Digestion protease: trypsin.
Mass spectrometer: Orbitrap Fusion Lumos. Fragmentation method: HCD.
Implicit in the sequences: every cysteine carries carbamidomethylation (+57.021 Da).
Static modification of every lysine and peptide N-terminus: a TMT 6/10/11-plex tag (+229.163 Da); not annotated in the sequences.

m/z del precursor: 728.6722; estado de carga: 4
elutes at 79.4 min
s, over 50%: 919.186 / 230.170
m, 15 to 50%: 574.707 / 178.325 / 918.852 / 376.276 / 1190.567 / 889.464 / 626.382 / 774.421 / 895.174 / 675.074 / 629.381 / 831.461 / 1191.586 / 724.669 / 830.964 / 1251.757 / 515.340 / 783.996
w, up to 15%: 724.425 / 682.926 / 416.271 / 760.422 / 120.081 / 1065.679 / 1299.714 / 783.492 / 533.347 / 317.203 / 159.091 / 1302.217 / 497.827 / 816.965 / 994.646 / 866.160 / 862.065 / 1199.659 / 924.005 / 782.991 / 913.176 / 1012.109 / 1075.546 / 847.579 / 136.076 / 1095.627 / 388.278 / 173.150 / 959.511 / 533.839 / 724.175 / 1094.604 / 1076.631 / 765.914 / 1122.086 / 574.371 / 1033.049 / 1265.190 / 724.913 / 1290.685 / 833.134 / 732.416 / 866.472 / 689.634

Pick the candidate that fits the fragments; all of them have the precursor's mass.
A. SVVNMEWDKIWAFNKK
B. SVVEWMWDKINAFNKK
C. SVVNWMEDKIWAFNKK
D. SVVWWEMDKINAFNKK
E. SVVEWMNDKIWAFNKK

Answer A: SVVNMEWDKIWAFNKK. Per candidate, the matched b and y ions number 26 for A, 12 for B, 21 for C, 12 for D and 20 for E.

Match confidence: very strong
Assignments: 376.276: y1, 847.579: y3, 994.646: y4, 497.827: y4(2+), 1065.679: y5, 533.347: y5(2+), 1251.757: y6, 626.382: y6(2+), 682.926: y7(2+), 574.707: y8(3+), 1012.109: y10(2+), 675.074: y10(3+), 1076.631: y11(2+), 317.203: b1, 416.271: b2, 515.340: b3, 629.381: b4, 760.422: b5, 889.464: b6, 1075.546: b7, 1190.567: b8, 774.421: b9(2+), 830.964: b10(2+), 924.005: b11(2+), 959.511: b12(2+), 1033.049: b13(2+), 765.914: b9-17(2+), 388.278: a2, 724.175: precursor-18(4+), 724.425: precursor-17(4+), 120.081: Imm-F, 159.091: Imm-W, 230.170: intact tag, 831.461: b10(2+)+i